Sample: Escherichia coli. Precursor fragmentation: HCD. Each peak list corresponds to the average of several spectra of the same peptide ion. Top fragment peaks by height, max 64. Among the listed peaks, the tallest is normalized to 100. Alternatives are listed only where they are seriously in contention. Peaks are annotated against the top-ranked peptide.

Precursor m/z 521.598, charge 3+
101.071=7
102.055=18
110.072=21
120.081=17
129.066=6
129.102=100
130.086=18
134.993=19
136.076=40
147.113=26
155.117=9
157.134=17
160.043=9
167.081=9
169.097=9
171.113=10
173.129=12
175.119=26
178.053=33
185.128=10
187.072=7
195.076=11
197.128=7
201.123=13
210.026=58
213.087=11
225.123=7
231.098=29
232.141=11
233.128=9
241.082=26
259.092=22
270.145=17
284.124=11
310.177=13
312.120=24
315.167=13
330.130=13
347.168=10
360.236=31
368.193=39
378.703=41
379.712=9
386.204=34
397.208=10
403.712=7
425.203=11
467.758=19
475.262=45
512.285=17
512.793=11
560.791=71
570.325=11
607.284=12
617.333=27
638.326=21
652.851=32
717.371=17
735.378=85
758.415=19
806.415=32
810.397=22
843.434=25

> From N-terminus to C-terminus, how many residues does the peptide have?
The peptide is 14 residues long.

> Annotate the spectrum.
147.113 (y_1+); 360.236 (y_3+); 475.262 (y_4+); 638.326 (y_5+); 735.378 (y_6+); 368.193 (y_6++); 806.415 (y_7+); 403.712 (y_7++); 467.758 (y_8++); 560.791 (y_10++); 617.333 (y_11++); 652.851 (y_12++); 717.371 (y_13++); 259.092 (b_2+); 330.130 (b_3+); 129.102 (y_1-H2O+); 130.086 (y_1-NH3+); 241.082 (b_2-H2O+); 312.120 (b_3-H2O+); 425.203 (b_4-H2O+); 810.397 (b_8-H2O+); 102.055 (a_1+); 231.098 (a_2+); 157.134 (int(AL-CO)); 169.097 (int(AP)); 171.113 (int(LG)); 185.128 (int(AL)); 187.072 (int(GE)); 315.167 (int(GEK)); 386.204 (int(GEKA)); 136.076 (immonium Y)

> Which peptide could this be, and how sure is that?
#1 EEALGEKAPYN[+0.9840]GRK 99%

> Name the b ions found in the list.
b2 and b3.